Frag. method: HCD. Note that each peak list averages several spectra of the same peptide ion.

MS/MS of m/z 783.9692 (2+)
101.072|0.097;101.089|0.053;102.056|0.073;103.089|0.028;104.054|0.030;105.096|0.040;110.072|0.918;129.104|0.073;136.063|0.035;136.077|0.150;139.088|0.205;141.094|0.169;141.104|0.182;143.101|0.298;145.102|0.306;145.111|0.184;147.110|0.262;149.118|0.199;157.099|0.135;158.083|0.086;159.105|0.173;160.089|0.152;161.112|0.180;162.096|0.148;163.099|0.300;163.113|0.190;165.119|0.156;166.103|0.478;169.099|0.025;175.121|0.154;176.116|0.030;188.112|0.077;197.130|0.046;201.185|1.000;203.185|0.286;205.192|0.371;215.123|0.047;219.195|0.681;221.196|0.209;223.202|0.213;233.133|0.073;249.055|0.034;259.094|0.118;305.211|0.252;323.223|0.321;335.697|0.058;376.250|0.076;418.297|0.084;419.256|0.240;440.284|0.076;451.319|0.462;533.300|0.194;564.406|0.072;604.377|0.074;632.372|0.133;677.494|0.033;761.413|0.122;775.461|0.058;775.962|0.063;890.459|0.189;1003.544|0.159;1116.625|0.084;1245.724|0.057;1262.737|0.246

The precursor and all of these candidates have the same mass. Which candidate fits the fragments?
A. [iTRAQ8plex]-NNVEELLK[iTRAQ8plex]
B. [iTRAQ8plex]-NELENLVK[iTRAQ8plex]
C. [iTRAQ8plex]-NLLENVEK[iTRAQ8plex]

Answer: A

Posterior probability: 0.99
Peaks accounted for: 102.056: imm E, 305.211: cleaved tag, 419.256: b1, 451.319: y1, 533.300: b2, 564.406: y2, 604.377: a3, 632.372: b3, 677.494: y3, 761.413: b4, 775.461: precursor-NH3²⁺, 775.962: precursor-NH3²⁺ isotope, 890.459: b5, 1003.544: b6, 1116.625: b7